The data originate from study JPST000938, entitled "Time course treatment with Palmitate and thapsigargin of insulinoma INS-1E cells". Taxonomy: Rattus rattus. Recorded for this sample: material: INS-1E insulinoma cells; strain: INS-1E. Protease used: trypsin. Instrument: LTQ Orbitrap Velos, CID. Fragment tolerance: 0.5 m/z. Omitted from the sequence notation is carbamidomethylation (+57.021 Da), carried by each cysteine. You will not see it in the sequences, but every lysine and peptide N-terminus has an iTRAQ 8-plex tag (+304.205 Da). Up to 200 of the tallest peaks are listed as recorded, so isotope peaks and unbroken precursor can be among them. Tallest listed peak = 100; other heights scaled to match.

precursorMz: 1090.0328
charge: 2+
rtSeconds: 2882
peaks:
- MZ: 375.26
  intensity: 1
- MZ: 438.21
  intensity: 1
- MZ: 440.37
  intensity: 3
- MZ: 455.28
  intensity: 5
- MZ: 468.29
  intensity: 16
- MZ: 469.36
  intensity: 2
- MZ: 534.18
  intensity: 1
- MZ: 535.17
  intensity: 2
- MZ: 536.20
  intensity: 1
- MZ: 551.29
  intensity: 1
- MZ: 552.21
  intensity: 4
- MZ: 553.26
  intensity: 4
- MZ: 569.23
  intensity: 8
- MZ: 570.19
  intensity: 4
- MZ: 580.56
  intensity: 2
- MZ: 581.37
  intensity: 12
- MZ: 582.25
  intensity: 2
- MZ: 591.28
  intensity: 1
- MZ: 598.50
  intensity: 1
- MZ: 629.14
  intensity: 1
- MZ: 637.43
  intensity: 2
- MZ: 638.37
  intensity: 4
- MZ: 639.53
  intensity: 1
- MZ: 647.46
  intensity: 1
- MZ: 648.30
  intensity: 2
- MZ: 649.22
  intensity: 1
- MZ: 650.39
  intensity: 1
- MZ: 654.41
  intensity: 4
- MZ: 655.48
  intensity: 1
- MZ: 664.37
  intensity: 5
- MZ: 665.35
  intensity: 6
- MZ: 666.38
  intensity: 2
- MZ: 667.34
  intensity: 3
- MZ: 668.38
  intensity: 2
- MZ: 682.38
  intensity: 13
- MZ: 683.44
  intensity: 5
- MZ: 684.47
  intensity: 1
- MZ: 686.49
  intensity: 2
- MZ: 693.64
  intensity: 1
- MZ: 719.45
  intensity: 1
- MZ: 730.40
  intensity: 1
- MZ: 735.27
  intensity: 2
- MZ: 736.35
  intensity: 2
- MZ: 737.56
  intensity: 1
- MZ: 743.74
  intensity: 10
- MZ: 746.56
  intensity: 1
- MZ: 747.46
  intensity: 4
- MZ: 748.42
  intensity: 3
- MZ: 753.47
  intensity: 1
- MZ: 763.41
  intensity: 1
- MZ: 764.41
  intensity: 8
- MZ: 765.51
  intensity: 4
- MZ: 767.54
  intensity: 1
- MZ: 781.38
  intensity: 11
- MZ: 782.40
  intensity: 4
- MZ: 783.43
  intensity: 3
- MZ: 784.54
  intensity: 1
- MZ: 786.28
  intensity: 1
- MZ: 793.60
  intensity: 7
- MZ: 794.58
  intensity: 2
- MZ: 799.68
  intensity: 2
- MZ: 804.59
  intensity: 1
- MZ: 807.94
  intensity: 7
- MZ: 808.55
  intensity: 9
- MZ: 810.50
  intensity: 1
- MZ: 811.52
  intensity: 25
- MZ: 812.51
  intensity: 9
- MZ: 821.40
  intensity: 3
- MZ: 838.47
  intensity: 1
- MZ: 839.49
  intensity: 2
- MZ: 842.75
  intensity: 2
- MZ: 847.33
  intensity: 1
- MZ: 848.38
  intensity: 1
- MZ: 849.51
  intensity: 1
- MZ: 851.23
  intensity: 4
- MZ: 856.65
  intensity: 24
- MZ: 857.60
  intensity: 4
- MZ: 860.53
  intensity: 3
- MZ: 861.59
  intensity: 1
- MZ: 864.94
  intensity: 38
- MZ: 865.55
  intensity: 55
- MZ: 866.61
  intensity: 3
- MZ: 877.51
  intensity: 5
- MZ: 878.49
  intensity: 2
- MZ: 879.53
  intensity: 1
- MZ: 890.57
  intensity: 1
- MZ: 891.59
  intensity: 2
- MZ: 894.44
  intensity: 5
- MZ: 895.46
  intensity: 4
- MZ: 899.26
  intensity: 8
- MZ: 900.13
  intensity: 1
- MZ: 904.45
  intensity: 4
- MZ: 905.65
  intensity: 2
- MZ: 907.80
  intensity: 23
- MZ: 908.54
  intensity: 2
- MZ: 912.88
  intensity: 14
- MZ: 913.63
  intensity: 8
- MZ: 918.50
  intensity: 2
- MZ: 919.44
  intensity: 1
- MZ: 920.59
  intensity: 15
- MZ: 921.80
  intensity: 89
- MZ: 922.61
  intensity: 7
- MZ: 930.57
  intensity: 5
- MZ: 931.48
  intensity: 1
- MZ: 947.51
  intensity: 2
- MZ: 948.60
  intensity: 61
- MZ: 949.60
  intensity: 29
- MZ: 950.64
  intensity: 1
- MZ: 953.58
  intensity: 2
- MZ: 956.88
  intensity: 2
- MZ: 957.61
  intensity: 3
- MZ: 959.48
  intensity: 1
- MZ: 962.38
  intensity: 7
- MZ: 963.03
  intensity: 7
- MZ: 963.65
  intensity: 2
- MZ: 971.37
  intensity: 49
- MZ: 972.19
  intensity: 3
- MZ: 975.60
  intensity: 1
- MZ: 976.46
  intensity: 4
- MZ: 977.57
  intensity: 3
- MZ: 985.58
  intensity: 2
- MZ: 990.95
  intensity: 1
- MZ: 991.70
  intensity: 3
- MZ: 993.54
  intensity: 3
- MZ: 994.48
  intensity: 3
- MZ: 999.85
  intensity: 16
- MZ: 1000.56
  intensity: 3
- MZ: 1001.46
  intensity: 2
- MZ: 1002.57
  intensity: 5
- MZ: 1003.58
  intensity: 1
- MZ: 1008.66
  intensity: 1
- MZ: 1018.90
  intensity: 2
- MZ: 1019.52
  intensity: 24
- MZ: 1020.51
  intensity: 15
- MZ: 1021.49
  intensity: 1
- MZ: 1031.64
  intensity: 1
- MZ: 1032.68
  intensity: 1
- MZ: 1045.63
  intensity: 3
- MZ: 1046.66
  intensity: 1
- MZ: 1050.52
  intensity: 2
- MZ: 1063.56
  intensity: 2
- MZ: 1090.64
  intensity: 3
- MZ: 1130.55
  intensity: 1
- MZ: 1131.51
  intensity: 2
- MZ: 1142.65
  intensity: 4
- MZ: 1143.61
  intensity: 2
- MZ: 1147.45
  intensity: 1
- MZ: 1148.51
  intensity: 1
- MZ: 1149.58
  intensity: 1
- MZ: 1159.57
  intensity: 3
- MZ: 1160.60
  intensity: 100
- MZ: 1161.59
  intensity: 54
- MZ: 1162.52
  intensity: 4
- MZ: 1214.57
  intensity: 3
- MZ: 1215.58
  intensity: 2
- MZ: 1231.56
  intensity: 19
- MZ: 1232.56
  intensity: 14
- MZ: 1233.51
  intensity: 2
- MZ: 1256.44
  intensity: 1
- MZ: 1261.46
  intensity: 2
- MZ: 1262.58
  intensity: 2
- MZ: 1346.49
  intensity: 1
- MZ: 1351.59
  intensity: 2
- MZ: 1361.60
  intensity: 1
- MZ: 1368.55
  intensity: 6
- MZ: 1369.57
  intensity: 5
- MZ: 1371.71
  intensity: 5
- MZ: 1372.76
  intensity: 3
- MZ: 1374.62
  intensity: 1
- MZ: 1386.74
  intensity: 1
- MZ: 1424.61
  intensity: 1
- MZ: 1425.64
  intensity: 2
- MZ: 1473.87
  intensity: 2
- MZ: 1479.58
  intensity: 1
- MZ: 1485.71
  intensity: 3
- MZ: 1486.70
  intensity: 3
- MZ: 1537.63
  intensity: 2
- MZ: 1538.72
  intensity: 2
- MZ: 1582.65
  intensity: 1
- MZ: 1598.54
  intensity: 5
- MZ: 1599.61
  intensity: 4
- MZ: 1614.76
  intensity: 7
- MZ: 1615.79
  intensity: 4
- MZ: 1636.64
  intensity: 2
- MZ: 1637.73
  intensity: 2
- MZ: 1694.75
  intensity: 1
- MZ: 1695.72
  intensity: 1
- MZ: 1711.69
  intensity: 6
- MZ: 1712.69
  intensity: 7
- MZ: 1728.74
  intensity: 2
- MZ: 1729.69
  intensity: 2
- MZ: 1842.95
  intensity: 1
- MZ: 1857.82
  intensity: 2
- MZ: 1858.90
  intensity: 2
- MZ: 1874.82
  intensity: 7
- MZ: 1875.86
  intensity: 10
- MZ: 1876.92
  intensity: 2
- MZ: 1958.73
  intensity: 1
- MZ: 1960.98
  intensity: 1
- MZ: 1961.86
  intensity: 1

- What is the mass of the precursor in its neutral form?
  By the relation M = (m/z − 1.00728) × 2, M is 2178.051 Da.

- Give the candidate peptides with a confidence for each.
    YLTEHPDPNNENIVGY, probability 0.99

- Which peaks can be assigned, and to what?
  1160.60 b7+
921.80 b13++
948.60 b5+
1161.59 b7+ iso1
971.37 b14++
864.94 b12++
949.60 b5+ iso1
811.52 b4+
1019.52 y9+
856.65 y15++
1231.56 y11+
999.85 b15++
468.29 b1+
1020.51 y9+ iso1
920.59 a5+
1232.56 y11+ iso1
682.38 b3+
581.37 b2+
812.51 b4+ iso1
808.55 y7+
793.60 b4-H2O+
1614.76 b11+
1368.55 y12+
930.57 b5-H2O+
664.37 b3-H2O+
1369.57 y12+ iso1
683.44 b3+ iso1
1371.71 b9+
1615.79 b11+ iso1
654.41 a3+
904.45 y8-H2O+
1142.65 b7-H2O+
1485.71 b10+
440.37 a1+
1214.57 y11-NH3+
1486.70 b10+ iso1
1045.63 b6+
1372.76 b9+ iso1
582.25 b2+ iso1
794.58 b4-H2O+ iso1
1351.59 y12-NH3+
469.36 b1+ iso1
905.65 y8-H2O+ iso1
1215.58 y11-NH3+ iso1
931.48 b5-H2O+ iso1
1046.66 b6+ iso1

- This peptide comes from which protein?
  Pre-mRNA-processing-splicing factor 8 (Prpf8, G3V6H2, Rattus norvegicus), residues 1113 to 1128.

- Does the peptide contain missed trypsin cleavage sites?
  No, none.

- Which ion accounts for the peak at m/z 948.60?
  That peak, m/z 948.60, is b5+: the first 5 residues (YLTEH), charge 1+.

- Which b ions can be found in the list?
  b1, b2, b3, b4, b5, b6, b7, b9, b10, b11, b12, b13, b14 and b15.